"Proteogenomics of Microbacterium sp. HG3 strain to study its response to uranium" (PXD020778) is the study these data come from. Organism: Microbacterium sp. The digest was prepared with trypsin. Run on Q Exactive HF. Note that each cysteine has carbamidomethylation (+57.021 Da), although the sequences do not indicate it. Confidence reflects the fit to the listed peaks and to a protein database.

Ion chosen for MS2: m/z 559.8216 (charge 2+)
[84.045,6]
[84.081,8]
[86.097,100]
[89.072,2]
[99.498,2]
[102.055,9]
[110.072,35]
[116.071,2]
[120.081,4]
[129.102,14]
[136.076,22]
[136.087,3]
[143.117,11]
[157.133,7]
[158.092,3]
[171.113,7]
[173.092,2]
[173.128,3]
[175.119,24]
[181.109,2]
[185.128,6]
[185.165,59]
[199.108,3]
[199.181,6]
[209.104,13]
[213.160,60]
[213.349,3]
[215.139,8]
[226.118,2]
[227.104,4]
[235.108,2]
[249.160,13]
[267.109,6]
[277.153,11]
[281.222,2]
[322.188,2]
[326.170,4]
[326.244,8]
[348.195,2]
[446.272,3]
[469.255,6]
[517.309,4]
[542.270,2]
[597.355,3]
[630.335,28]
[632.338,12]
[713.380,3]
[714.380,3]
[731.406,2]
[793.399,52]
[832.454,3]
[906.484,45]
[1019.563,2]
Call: VLLYAPTWR
P(correct): 95%
Matched intensity: 69%; Bonds covered: 5 of 8; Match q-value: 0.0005; Measured neutral mass: 1117.629 Da; Stretches of unproven order: A5-W8
Interpreted peaks: 86.097 [imm L/I]; 136.076 [imm Y]; 158.092 [y1-NH3]; 171.113 [internal PT-CO]; 175.119 [y1]; 185.165 [a2]; 199.108 [internal PT]; 213.160 [b2]; 235.108 [internal YA]; 249.160 [internal LY-CO]; 277.153 [internal LY]; 326.244 [b3]; 348.195 [internal LYA]; 542.270 [y4-NH3]; 630.335 [y5]; 793.399 [y6]; 906.484 [y7]; 1019.563 [y8]